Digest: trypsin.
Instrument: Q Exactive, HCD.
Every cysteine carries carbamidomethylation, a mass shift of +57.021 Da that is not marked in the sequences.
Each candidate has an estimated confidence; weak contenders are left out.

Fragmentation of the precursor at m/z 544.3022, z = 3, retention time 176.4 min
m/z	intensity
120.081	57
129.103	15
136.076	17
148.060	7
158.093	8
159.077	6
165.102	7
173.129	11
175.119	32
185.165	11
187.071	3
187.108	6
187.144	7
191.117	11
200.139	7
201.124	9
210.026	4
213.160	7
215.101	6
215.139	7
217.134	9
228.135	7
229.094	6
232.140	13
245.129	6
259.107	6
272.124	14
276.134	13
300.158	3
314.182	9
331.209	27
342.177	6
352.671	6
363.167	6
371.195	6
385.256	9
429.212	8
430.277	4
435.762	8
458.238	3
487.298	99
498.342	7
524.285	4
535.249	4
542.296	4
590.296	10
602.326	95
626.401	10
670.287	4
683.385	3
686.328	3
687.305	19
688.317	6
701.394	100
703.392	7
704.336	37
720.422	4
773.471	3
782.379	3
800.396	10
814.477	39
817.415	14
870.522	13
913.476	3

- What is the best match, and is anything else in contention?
    FQSLNNLLVDGVVGR [99%]

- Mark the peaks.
  120.081  imm F
158.093  y1-NH3
173.129  internal SL-CO
175.119  y1
185.165  internal LV-CO
187.108  internal VD-CO
200.139  internal LN-CO
201.124  internal SL
213.160  internal LV
215.101  internal VD
228.135  internal LN
229.094  internal NN
232.140  y2
259.107  b2-NH3
272.124  internal VDG
276.134  b2
314.182  y3-NH3
331.209  y3
342.177  internal LNN
363.167  b3
371.195  internal VDGV
429.212  internal SLNN
430.277  y4
458.238  b4-H2O
487.298  y5
590.296  b5
602.326  y6
683.385  y7-H2O
686.328  b6-H2O
687.305  b6-NH3
701.394  y7
704.336  b6
800.396  b7-NH3
814.477  y8
817.415  b7
913.476  b8-NH3

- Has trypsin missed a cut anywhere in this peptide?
  The peptide contains none.

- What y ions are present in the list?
  y1, y2, y3, y4, y5, y6, y7 and y8.

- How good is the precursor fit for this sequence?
  By calculation the m/z is 544.3019, which means an error of +0.6 ppm.

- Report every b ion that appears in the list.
  b2, b3, b5, b6 and b7.